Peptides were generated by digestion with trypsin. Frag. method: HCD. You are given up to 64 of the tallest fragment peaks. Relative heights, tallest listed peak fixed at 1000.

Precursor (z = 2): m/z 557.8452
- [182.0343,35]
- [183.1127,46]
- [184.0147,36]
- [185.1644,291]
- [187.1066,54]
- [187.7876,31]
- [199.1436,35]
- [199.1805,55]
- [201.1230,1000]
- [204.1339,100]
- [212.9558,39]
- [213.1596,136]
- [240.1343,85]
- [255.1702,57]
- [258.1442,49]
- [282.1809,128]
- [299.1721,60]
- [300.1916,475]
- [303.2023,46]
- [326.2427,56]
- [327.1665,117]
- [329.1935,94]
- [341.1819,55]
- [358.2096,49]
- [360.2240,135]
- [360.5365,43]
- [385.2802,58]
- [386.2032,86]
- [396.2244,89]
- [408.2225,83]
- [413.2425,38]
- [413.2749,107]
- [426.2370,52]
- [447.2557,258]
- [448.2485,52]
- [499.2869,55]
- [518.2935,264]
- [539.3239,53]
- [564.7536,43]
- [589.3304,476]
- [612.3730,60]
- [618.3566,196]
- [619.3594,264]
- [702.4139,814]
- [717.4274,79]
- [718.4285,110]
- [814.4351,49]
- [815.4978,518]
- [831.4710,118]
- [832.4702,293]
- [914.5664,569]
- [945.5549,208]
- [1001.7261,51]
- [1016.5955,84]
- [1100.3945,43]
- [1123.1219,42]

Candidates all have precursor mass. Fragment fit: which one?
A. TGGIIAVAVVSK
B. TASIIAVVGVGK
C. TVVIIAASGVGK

Answer C: TVVIIAASGVGK. Matched b and y fragment ions: 1 for A, 3 for B and 12 for C.

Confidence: high, 99%
Fragment ions:
  204.1339 y_2
  303.2023 y_3
  360.2240 y_4
  447.2557 y_5
  518.2935 y_6
  589.3304 y_7
  702.4139 y_8
  815.4978 y_9
  914.5664 y_10
  201.1230 b_2
  300.1916 b_3
  413.2749 b_4
  187.1066 y_2-17
  183.1127 b_2-18
  282.1809 b_3-18
  385.2802 a_4
  185.1644 int VI-28
  199.1436 int VV
  213.1596 int VI
  326.2427 int VII